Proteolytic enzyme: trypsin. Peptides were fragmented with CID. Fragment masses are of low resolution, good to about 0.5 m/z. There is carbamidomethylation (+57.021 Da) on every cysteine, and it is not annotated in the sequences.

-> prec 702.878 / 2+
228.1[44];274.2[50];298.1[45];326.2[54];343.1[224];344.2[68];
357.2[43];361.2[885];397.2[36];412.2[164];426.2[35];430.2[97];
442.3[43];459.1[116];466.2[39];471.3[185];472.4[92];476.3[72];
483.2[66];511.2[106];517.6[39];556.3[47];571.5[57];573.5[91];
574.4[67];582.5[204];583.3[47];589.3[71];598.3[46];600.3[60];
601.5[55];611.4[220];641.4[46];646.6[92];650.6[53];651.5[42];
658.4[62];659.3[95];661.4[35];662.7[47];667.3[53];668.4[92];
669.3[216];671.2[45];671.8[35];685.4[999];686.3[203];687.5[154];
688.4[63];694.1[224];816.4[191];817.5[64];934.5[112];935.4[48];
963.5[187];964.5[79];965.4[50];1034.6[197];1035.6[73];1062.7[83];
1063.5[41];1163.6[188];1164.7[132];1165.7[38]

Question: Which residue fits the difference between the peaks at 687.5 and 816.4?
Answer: It works out to 128.9, which fits glutamate (E) (residue mass 129.0).

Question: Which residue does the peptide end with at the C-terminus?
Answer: R, arginine.

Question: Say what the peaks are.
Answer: 228.1 [y2-H2O], 326.2 [y3-NH3], 343.1 [y3 or a3], 442.3 [b4], 471.3 [y4], 573.5 [y10-H2O²⁺], 582.5 [y10²⁺], 589.3 [b5], 600.3 [y5], 646.6 [y11²⁺], 669.3 [y6-H2O], 687.5 [y6], 688.4 [y6 M+1], 694.1 [prec-H2O²⁺], 816.4 [y7], 817.5 [y7 M+1], 934.5 [b8], 935.4 [b8 M+1], 963.5 [y8], 964.5 [y8 M+1], 1034.6 [y9], 1035.6 [y9 M+1], 1062.7 [b9], 1063.5 [b9 M+1], 1163.6 [y10], 1164.7 [y10 M+1]

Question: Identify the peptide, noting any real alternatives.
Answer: LKEAFESEKPAR
Assignment confidence: secure, 99%

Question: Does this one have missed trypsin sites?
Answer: Missed cleavages: 1; C-terminal to K2.